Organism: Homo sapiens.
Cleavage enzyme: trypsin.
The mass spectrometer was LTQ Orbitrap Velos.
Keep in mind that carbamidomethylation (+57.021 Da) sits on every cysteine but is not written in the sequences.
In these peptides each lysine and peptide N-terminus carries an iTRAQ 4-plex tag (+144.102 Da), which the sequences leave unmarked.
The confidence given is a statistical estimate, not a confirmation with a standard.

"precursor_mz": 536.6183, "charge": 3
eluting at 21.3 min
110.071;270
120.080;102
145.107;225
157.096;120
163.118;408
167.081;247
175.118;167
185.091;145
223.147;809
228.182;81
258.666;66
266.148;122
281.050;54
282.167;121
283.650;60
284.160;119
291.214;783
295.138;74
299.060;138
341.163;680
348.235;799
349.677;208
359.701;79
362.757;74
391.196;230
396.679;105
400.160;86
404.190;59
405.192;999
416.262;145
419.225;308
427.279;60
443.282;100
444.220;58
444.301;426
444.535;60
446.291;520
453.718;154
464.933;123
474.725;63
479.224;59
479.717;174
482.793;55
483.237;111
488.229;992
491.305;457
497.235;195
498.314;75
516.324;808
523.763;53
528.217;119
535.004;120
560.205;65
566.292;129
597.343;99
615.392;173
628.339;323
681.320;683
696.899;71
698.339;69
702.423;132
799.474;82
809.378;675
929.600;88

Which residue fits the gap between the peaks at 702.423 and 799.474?
Gap of 97.051 observed, consistent with residue mass 97.053 for proline (P).

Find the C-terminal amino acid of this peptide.
Lysine (K)

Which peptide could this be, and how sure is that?
HHFDQPSVAPGK
Match confidence: 99%

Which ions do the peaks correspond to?
110.071 → imm H
120.080 → imm F
145.107 → intact tag
157.096 → internal PS-CO
167.081 → internal PS-H2O
185.091 → internal PS
223.147 → y3²⁺
258.666 → y4²⁺
266.148 → internal PSV-H2O
282.167 → b1
283.650 → b3²⁺
284.160 → internal PSV
291.214 → y1
341.163 → b4²⁺
348.235 → y2
396.679 → b5-NH3²⁺
400.160 → internal HFD
405.192 → b5²⁺
419.225 → b2
427.279 → y3-H2O
453.718 → b6²⁺
488.229 → b7-H2O²⁺
497.235 → b7²⁺
498.314 → y4-H2O
516.324 → y4
528.217 → internal HFDQ
566.292 → b3
615.392 → y5
681.320 → b4
702.423 → y6
799.474 → y7
809.378 → b5